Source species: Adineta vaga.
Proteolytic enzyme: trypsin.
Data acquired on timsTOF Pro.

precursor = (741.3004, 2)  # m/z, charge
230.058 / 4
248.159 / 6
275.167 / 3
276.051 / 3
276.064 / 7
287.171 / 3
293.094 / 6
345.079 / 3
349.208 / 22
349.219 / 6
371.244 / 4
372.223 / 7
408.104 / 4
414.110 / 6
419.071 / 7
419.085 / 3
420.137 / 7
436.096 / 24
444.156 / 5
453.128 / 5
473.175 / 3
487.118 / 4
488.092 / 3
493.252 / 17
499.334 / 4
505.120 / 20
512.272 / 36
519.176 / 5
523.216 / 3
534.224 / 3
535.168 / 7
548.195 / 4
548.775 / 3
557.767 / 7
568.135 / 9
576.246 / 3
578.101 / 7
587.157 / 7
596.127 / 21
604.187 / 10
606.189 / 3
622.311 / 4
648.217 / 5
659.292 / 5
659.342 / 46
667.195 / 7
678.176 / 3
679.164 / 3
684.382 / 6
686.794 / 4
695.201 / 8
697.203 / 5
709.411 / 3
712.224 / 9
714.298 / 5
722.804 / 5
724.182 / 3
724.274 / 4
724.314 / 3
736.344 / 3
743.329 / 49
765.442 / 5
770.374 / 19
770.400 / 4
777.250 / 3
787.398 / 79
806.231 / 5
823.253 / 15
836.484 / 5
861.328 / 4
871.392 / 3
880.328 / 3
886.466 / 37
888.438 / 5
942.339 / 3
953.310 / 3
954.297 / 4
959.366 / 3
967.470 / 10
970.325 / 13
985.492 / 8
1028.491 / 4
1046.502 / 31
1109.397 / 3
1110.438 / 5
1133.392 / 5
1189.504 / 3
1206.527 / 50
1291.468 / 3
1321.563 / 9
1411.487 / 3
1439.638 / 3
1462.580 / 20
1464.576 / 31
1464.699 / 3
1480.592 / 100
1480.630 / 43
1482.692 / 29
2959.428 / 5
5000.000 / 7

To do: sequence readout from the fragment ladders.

With m/z 741.3004 and charge 2+, the precursor has a neutral mass of 1480.586 Da.

y ladder, starting at 19.018 for water plus a proton, read from the C-terminus:
y2 248.159: +229.141 = tentatively K + T, order unknown
y3 349.208: +101.049 = T
y4 512.272: +163.064 = Y
y5 659.342: +147.070 = F
y6 787.398: +128.056 = Q
y7 886.466: +99.068 = V
y8 1046.502: +160.036 = C(+57.02)
y9 1206.527: +160.025 = C(+57.02)
y10 1321.563: +115.036 = D
From the last y ion up to MH+: 160.03 = C(+57.02)

b series, N-terminal residue first, counted from a proton (1.007):
b2 276.064: +275.057 = tentatively C(+57.02) + D, order unknown
b3 436.096: +160.032 = C(+57.02)
b4 596.127: +160.031 = C(+57.02)
b5 695.201: +99.074 = V
b6 823.253: +128.052 = Q
b7 970.325: +147.072 = F
b8 1133.392: +163.067 = Y
The last b ion falls 330.19 short of MH+ minus water, which corresponds to a gap, left open

These singly charged ions give only part of the sequence: C(+57.02)DC(+57.02)C(+57.02)VQFYT<gap 229.141>.

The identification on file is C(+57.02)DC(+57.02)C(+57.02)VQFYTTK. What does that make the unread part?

229.141 = TK (calculated 229.143)
Whole peptide: calculated 1480.579 Da, measured 1480.586.

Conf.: 0.99
Assigned peaks: {"y2": 248.16, "y3": 349.21, "y4": 512.27, "y5": 659.34, "y6": 787.40, "y7": 886.47, "y8": 1046.50, "y9": 1206.53, "y10": 1321.56, "b2": 276.06, "b3": 436.10, "b4": 596.13, "b5": 695.20, "b6": 823.25, "b7": 970.33, "b8": 1133.39, "y6-NH3": 770.37, "y8-H2O": 1028.49, "y9-NH3": 1189.50, "b6-NH3": 806.23, "a3": 408.10, "a4": 568.14, "a5": 667.20, "int. C(+57.02)C(+57.02)V": 420.14, "int. DC(+57.02)C(+57.02)V": 535.17, "int. C(+57.02)C(+57.02)VQ": 548.20}